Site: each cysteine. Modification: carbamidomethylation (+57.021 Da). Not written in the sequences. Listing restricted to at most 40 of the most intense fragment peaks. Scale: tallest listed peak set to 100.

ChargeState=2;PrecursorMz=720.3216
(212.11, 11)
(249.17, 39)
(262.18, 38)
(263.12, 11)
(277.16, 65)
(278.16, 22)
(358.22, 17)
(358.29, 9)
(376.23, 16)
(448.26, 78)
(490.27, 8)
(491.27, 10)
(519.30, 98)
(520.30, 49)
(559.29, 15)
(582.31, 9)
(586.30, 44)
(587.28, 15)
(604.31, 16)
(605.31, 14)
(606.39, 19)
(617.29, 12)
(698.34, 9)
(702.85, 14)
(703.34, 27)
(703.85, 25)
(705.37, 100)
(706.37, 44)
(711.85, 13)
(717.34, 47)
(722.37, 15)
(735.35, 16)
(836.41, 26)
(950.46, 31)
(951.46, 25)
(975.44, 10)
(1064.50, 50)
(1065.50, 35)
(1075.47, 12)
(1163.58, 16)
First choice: EFVNNMWAWDK (99%)
Modifications: none
Molecular formula: C67H90N16O18S
Intensity explained: 71%
Bonds covered: 8 of 10
Protein match: Elongation factor 1-gamma 2 (TEF4, P36008)
Protein positions: 384-394
Species: Saccharomyces cerevisiae
Stretches of unproven order: E1-F2, D10-K11
Interpreted peaks:
y5	705.37
y4	519.30
y3	448.26
b2	277.16
y8	1064.50
b6-H2O	717.34
b5-H2O	586.30
y5 13C	706.37
a2	249.17
y2	262.18
y8 13C	1065.50
y7	950.46
y6	836.41
b3-H2O	358.22
y9	1163.58
b3	376.23
b5	604.31
b6	735.35
b8-NH3	975.44
y9++	582.31
b4	490.27

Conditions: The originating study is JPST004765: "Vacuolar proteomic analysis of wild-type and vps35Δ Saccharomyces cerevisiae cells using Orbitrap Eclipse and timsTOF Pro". organism=Saccharomyces cerevisiae. Sample conditions: strain: BY4741; material: isolated vacuoles; genotype: vps35 deletion; time: stationary phase. Proteins were digested with trypsin. Fragment m/z values are accurate only to about 0.5.